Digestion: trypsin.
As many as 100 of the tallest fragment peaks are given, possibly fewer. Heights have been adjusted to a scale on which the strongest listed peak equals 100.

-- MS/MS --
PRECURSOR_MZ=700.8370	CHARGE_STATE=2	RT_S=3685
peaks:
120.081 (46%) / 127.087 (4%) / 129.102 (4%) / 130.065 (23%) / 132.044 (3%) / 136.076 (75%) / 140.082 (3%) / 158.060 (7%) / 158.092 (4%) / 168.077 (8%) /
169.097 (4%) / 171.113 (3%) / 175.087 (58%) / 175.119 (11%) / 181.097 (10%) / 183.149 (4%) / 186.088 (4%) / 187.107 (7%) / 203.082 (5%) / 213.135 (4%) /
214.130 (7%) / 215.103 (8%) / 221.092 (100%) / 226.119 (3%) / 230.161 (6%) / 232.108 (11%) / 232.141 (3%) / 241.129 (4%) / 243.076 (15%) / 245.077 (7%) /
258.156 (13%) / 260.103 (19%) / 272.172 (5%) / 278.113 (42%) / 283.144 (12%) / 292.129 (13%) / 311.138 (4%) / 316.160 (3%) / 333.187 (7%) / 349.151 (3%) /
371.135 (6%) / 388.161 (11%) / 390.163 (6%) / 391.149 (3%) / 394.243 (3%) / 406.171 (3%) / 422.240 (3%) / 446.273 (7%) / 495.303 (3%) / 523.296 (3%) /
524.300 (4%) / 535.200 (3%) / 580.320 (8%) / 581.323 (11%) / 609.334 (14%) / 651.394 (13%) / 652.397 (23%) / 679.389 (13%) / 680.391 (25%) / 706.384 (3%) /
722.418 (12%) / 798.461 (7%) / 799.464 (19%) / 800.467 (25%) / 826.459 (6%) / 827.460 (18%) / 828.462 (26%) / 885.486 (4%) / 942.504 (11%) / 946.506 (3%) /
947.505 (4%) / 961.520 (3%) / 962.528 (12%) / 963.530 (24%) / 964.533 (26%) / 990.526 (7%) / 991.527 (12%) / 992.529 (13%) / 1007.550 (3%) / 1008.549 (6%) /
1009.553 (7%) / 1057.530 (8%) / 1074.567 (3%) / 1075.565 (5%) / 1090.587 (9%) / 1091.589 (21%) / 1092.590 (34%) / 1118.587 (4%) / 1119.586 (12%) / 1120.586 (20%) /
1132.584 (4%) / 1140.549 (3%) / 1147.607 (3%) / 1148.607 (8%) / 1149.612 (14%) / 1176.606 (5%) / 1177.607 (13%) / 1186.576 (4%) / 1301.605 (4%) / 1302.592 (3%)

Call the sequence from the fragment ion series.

Precursor m/z = 700.8370, charge = 2+, neutral mass = 1399.659 Da.

y series (read from the C-terminus; start 19.018, water plus a proton):
y1 175.119: +156.101 = R
y2 232.141: +57.022 = G
y3 333.187: +101.046 = T
y4 446.273: +113.086 = L/I
y5 609.334: +163.061 = Y
y6 722.418: +113.084 = L/I
y7 885.486: +163.068 = Y
y8 942.504: +57.018 = G
y9 1057.530: +115.026 = D
y10 1186.576: +129.046 = E
y11 1301.605: +115.029 = D
From: last y ion; to: whole peptide (MH+); difference: 99.06 = V

Answer: the peptide is VDEDGYLYITGR, with calculated mass 1399.662 Da. The masses do not tell L from I, so that choice is not read from the ladders.

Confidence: near certain
Peak identities:
imm. Y 136.076
y(5) 609.334
y(6) 722.418
y(1) 175.119
y(8) 942.504
b(2) 215.103
y(9) 1057.530
y(3) 333.187
y(4) 446.273
a(2) 187.107
y(2)-H2O 214.130
y(10) 1186.576
y(7) 885.486
y(1)-NH3 158.092
y(11) 1301.605
y(2) 232.141
y(3)-NH3 316.160